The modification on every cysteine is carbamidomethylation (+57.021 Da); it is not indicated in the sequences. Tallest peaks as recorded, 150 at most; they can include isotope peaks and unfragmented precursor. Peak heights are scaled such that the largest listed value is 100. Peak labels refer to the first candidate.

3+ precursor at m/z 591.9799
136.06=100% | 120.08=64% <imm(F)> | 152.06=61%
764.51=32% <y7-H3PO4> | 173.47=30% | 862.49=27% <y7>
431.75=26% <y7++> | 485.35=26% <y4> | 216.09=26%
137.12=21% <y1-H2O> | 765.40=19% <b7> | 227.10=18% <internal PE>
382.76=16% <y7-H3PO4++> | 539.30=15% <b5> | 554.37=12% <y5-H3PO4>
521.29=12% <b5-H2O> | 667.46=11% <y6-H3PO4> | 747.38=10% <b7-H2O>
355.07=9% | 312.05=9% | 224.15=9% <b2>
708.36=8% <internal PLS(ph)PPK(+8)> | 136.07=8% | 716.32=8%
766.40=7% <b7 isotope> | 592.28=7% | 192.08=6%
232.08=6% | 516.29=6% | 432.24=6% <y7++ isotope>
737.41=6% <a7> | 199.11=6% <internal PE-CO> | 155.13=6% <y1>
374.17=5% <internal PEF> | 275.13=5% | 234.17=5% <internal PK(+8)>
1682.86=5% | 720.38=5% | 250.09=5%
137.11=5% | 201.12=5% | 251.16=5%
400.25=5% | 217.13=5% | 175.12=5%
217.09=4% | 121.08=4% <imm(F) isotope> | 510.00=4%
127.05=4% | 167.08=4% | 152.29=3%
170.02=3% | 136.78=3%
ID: SK(+8)ESVPEFPLS(ph)PPK(+8)K(+8) - high
Chemical formula: C59[13C]18H125N12[15N]6O26P
Explained intensity: 51%
Protein: Stathmin (STMN1, P16949)
Location: 28-42
Taxon: Homo sapiens

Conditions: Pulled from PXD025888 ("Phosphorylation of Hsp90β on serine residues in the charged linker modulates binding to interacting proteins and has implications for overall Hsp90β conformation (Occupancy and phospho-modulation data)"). This one is from Homo sapiens. Source instrument: Orbitrap Fusion.